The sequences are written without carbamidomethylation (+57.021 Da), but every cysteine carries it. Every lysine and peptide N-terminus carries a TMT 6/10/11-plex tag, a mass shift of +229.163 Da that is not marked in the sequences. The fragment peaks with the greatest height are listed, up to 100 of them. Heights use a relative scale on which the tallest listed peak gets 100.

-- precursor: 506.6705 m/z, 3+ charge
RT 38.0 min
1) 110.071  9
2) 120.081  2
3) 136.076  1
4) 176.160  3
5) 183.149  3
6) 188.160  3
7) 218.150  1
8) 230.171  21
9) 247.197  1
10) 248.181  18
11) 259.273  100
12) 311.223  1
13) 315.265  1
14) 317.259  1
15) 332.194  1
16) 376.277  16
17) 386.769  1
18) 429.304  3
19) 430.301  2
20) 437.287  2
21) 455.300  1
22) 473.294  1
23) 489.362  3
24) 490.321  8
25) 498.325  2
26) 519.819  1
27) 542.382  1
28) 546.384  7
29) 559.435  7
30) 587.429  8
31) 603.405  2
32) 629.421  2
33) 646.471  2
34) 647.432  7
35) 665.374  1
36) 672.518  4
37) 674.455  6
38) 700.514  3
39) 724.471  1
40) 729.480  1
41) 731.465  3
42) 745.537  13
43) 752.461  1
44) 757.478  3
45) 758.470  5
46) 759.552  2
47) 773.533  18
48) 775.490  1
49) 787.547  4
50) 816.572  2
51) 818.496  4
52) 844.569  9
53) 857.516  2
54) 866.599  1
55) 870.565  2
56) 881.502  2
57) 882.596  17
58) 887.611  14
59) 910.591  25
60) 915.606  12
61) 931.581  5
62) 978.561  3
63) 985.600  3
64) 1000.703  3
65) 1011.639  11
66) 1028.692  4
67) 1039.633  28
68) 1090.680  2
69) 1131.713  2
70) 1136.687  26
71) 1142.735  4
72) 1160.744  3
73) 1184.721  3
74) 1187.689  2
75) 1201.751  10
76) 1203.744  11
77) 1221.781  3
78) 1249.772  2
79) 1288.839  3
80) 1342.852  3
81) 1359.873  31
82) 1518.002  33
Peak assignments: y(1) +K at 376.277 | y(2) +N at 490.321 | y(3) +I at 603.405 | y(5) +GA at 731.465 | y(6) +S at 818.496 | y(7) +L at 931.581 | b(1) +K at 587.429 | b(2) +L at 700.514 | b(3) +S at 787.547 | b(4) +G at 844.569 | b(5) +A at 915.606 | b(6) +I at 1028.692 | b(7) +N at 1142.735 | y(2)-17 at 473.294 | a(1) at 559.435 | a(2) at 672.518 | a(3) at 759.552 | a(4) at 816.572 | a(5) at 887.611 | parent at 1518.002 | whole tag at 230.171
Best candidate: KLSGAINK, probability 99%
Modifications: only the fixed ones
Elemental formula: C60[13C]12H127N14[15N]3O17
Mass error: -0.8 ppm
Matched intensity: 28%
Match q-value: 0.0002
Protein's organism: Bacillus subtilis
Another precursor seems to contribute: KSVHEPLQTGIK [z=4] - y(2) at 489.362 | y(3) at 546.384 | y(4) at 647.432 | b(3) at 773.533 | y(5) at 775.490 | b(4) at 910.591 | b(5) at 1039.633 | b(6) at 1136.687 | b(7) at 1249.772

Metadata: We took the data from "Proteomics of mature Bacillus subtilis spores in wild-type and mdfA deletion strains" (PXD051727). The sample originates from Bacillus subtilis PY79. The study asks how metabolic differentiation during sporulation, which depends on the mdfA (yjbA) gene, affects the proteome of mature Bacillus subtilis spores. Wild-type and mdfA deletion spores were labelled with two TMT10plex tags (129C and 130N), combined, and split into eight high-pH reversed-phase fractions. Conditions of this sample: strain: PY79; material: mature spores; extract: high pH reversed-phase peptide fraction; fraction: 8. enzyme=trypsin. The peptides were measured on Orbitrap Fusion.